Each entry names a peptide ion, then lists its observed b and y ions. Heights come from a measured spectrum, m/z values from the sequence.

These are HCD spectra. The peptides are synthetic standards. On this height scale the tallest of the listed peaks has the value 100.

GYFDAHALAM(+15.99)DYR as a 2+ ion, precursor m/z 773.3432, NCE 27
175.119;4 y1
221.092;8 b2
338.182;100 y2
483.187;8 b4
496.735;23 y8^2
532.253;19 y9^2
554.225;8 b5
589.767;12 y10^2
600.245;4 y4
663.301;42 y11^2
671.282;19 y5
691.283;27 b6
762.321;27 b7
784.366;27 y6
855.403;42 y7
875.405;15 b8
946.442;8 b9
992.462;27 y8
1063.499;8 y9
1178.526;8 y10
1208.504;31 b11

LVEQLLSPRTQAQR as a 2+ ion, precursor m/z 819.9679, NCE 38
175.119;100 y1
213.160;85 b2
303.178;5 y2
342.202;35 b3
374.215;10 y3
428.741;25 y7^2
470.261;50 b4
472.257;20 y8^2
502.273;10 y4
528.799;10 y9^2
583.345;25 b5
585.341;15 y10^2
603.321;20 y5
649.370;70 y11^2
696.429;5 b6
713.892;20 y12^2
763.426;10 y13^2
856.475;10 y7
943.507;10 y8
1056.591;5 y9
1464.817;20 b13

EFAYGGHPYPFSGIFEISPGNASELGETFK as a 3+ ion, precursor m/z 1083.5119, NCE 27
147.113;2 y1
277.118;18 b2
294.181;3 y2
348.155;4 b3
395.229;3 y3
511.219;2 b4
524.271;1 y4
581.293;11 y5
625.307;52 y12^2
668.823;22 y13^2
694.377;7 y6
705.809;13 b13^2
725.365;2 y14^2
762.351;23 b14^2
823.420;3 y7
835.886;16 b15^2
863.420;2 y16^2
900.407;22 b16^2
910.452;13 y8
956.949;5 b17^2
981.489;10 y9
1000.465;8 b18^2
1022.437;8 b9
1095.532;5 y10
1114.050;1 y21^2
1152.553;12 y11
1170.042;3 b22^2
1249.606;100 y12
1266.558;5 b11
1336.638;52 y13
1353.590;4 b12
1410.611;10 b13
1449.722;13 y14
1486.709;2 y28^2
1523.695;18 b14
1578.765;6 y15
1670.764;4 b15
1725.833;3 y16
1799.806;5 b16
1912.891;4 b17
1982.971;2 y19

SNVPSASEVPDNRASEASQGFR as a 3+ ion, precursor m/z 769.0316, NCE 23
202.082;27 b2
301.151;13 b3
611.800;3 y11^2
669.313;54 y12^2
717.840;11 y13^2
767.374;4 y14^2
831.895;3 y15^2
871.416;1 b9
875.411;10 y16^2
910.930;3 y17^2
954.446;8 y18^2
1002.972;100 y19^2
1052.506;3 y20^2

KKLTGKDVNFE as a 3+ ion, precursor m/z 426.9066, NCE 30
129.102;32 b2^2
148.060;100 y1
257.197;10 b2
295.129;33 y2
328.726;1 b6^2
370.281;9 b3
386.240;5 b7^2
435.774;18 b8^2
471.329;5 b4
492.795;43 b9^2
528.350;3 b5
566.330;16 b10^2
656.445;3 b6
771.472;4 b7
870.541;7 b8
984.584;2 b9

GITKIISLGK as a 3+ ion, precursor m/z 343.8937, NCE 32
147.113;26 y1
171.113;5 b2
204.134;100 y2
272.160;7 b3
317.218;28 y3
379.760;5 y7^2
400.255;8 b4
404.250;61 y4
513.340;25 b5
517.334;27 y5
630.419;26 y6
758.513;12 y7

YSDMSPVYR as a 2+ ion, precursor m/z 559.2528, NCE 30
175.119;10 y1
251.103;24 b2
267.655;3 y4^2
338.182;9 y2
366.130;34 b3
437.251;2 y3
534.303;64 y4
621.336;65 y5
752.376;51 y6
867.403;100 y7
954.435;88 y8

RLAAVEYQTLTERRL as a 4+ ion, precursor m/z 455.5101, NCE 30
132.102;8 y1
222.656;3 y3^2
270.192;2 b2
288.203;2 y2
337.701;4 y5^2
341.230;14 b3
393.888;1 y9^3
394.243;7 y6^2
412.267;100 b4
444.304;5 y3
444.767;36 y7^2
508.796;51 y8^2
511.335;52 b5
573.319;4 b10^2
590.328;98 y9^2
640.378;36 b6
654.849;65 y10^2
704.383;5 y11^2
803.441;2 b7

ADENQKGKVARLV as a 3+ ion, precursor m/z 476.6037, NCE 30
187.071;33 b2
371.750;7 y7^2
387.271;4 y3
435.798;5 y8^2
458.309;29 y4
485.751;5 b9^2
499.827;5 y9^2
556.849;46 y10^2
557.377;46 y5
621.370;88 y11^2
678.883;100 y12^2
742.493;24 y7
870.588;8 y8

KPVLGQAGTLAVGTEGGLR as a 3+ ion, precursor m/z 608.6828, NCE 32
175.119;6 y1
226.155;2 b2
325.223;3 b3
345.224;2 y3
394.717;3 y8^2
402.246;21 y4
426.751;5 b9^2
438.307;4 b4
483.293;4 b10^2
518.811;4 b11^2
531.289;13 y5
623.388;5 b6
632.336;20 y6
689.358;100 y7
694.425;6 b7
751.446;5 b8
788.426;39 y8
852.494;21 b9
859.463;27 y9
965.578;11 b10
972.547;3 y10
1036.615;20 b11
1135.683;2 b12

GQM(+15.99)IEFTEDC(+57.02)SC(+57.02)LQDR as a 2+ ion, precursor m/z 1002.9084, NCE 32
175.119;35 y1
186.087;52 b2
290.146;18 y2
333.123;100 b3
418.204;33 y3
446.207;13 b4
531.289;15 y4
575.249;10 b5
642.253;1 y10^2
691.319;14 y5
715.787;2 y11^2
722.318;4 b6
778.351;19 y6
823.365;3 b7
938.382;46 y7
1053.409;44 y8
1182.451;43 y9
1283.499;73 y10
1430.568;76 y11
1559.610;56 y12
1672.694;19 y13

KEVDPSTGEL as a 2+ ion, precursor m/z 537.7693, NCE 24
132.102;59 y1
258.145;1 b2
261.145;7 y2
318.166;9 y3
357.213;18 b3
407.701;4 b8^2
419.214;9 y4
472.240;71 b4
506.246;3 y5
569.293;2 b5
603.298;32 y6
656.325;21 b6
718.325;11 y7
757.373;38 b7
814.394;37 b8
817.394;1 y8
943.437;100 b9